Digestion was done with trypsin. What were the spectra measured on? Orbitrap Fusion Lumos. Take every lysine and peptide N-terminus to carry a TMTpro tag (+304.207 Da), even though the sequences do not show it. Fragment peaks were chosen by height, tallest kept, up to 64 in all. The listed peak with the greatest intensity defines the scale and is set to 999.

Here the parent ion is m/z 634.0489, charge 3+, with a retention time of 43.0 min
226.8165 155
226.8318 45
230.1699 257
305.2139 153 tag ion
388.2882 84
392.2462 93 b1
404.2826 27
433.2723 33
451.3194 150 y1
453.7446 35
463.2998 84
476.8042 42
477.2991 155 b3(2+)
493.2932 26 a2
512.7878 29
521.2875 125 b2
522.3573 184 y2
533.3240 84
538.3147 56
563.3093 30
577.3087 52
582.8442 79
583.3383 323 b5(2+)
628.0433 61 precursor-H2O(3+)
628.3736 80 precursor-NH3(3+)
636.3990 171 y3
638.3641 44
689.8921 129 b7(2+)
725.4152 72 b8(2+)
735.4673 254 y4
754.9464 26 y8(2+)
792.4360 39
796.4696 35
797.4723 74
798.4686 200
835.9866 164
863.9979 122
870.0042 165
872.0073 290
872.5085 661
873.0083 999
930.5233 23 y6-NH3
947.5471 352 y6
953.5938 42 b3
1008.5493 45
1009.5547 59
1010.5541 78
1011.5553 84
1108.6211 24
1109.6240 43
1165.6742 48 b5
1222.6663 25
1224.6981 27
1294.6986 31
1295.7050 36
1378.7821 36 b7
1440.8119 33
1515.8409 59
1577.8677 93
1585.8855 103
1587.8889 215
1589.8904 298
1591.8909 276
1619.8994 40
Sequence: SQ[+0.9840]KPDVNAK [near certain]
PTMs: deamidation on Q2 | Calculated mass: 1899.1247 Da | Error: +0.1 ppm | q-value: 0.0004 | Measured neutral mass: 1899.125 Da | Stretches of unproven order: P4-D5